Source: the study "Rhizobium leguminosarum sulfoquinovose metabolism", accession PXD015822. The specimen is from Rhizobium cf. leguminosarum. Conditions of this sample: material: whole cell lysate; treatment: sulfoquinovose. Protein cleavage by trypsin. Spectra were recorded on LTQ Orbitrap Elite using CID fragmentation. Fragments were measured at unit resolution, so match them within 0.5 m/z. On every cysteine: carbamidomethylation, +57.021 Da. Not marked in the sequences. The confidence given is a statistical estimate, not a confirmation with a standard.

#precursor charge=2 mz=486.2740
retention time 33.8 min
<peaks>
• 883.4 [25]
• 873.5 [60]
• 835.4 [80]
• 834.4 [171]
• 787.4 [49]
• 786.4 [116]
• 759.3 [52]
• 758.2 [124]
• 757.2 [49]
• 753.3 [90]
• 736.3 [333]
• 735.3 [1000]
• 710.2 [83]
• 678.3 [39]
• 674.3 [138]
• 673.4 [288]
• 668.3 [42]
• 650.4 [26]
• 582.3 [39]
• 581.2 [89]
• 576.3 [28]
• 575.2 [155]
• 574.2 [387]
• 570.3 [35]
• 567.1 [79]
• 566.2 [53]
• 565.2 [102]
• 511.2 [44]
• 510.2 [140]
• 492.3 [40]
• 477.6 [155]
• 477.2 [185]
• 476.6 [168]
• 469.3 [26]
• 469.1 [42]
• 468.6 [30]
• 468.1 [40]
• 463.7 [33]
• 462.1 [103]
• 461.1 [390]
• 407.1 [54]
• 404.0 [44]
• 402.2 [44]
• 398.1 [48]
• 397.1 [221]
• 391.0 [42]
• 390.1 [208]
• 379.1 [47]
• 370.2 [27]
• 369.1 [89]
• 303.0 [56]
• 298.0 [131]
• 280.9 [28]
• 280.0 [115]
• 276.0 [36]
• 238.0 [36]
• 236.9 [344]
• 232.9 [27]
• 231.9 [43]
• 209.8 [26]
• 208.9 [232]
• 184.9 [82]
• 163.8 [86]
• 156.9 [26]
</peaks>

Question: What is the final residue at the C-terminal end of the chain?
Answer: R = arginine.

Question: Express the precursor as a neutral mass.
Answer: Neutral mass = 2 × (m/z − 1.00728) = 970.533 Da.

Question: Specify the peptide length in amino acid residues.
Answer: Residue count: 9.

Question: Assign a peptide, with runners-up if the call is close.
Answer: HVGLYGLGR (almost certain)

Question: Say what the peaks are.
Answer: 156.9 -> y1-H2O; 208.9 -> a2; 231.9 -> y2; 236.9 -> b2; 276.0 -> b3-H2O; 402.2 -> y4; 407.1 -> b4; 477.2 -> p-H2O(2+); 565.2 -> y5; 570.3 -> b5; 678.3 -> y6; 735.3 -> y7; 736.3 -> y7 M+1; 834.4 -> y8; 835.4 -> y8 M+1

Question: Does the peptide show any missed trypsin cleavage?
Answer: There are none.